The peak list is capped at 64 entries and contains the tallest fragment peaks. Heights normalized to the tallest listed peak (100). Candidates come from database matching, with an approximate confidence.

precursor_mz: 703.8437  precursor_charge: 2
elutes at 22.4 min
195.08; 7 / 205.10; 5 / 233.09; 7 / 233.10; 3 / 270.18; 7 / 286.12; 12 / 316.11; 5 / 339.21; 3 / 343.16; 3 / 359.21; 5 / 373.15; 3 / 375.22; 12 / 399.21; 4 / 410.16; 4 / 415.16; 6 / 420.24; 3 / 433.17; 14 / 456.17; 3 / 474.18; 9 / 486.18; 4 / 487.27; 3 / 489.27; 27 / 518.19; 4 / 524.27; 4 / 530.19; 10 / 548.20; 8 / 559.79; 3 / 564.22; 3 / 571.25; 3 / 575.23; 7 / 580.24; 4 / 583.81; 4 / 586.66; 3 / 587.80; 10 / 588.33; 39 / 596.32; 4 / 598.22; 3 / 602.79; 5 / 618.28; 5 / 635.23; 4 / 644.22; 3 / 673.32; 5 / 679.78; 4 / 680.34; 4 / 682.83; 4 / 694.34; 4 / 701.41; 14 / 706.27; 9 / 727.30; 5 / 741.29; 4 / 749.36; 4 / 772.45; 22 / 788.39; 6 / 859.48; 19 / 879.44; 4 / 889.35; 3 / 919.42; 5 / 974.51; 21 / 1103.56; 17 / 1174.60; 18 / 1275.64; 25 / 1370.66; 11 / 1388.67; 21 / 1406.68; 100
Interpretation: MTAEDSALVNEVK
Est. probability: 0.99
Molecular formula: C58H99N15O23S | Calculated monoisotopic mass: 1405.6759 Da | Precursor error: -2.2 ppm | Bonds covered: 10 of 12 | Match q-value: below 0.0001 | From protein: Tetratricopeptide TPR_2 repeat protein (Amuc_0544, B2UP12) | Organism: Akkermansia muciniphila | Stretches of unproven order: E11-K13
Ions assigned: y3 at 375.22 | y4 at 489.27 | y5 at 588.33 | y6 at 701.41 | y7 at 772.45 | y8 at 859.48 | y9 at 974.51 | y10 at 1103.56 | y11 at 1174.60 | y11^2+ at 587.80 | y12 at 1275.64 | b2 at 233.09 | b4 at 433.17 | b5 at 548.20 | b6 at 635.23 | b7 at 706.27 | b3-18 at 286.12 | b4-18 at 415.16 | b5-18 at 530.19 | a2 at 205.10 | p at 1406.68 | internal AED at 316.11 | internal VNE at 343.16

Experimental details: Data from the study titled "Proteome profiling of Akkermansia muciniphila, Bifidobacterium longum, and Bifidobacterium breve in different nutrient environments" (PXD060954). Sample organism: Akkermansia muciniphila ATCC BAA-835. Sample details: strain: ATCC BAA-835; treatment: monoculture; medium: BHI base medium; material: cell pellet; time: 24 h. Protease for the digest: trypsin. Instrument of acquisition: timsTOF Pro.